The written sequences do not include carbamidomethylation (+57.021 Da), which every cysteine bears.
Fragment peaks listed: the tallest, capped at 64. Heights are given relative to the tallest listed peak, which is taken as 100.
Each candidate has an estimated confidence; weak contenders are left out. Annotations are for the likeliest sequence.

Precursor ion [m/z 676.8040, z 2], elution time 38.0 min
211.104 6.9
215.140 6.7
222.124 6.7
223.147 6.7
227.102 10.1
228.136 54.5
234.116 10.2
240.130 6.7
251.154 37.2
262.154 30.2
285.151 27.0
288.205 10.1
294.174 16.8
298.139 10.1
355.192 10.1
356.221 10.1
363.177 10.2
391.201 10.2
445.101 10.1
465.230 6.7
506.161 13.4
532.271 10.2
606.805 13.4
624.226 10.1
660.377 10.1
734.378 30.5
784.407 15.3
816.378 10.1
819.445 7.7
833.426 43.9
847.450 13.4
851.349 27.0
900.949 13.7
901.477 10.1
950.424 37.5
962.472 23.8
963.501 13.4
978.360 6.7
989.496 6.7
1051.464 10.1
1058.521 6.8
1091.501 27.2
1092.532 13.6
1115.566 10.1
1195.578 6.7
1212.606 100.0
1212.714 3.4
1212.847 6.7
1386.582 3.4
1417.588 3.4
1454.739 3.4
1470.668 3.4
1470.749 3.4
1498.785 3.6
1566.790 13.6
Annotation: y2 (288.21), b4 (506.16), y4 (532.27), y6 (734.38), y7 (847.45), y8 (962.47), y9 (1091.50)
Possible identities:
#1 CTEDITTDELR | almost certain
Molecular formula: C53H89N15O24S
Bond coverage: 6 of 10
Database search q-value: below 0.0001
Order not fixed by the main ion series: C1-T2, D8-E9, L10-R11

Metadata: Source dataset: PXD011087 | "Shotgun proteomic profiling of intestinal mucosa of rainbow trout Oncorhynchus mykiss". The sample was prepared from Oncorhynchus mykiss. Experimental condition: material: posterior intestinal mucosa; treatment: mock exposure (sterile tryptic soya broth); time: 3 days post exposure; extract: FASP tryptic digest. Digestion enzyme: trypsin. Data were collected on TripleTOF 5600.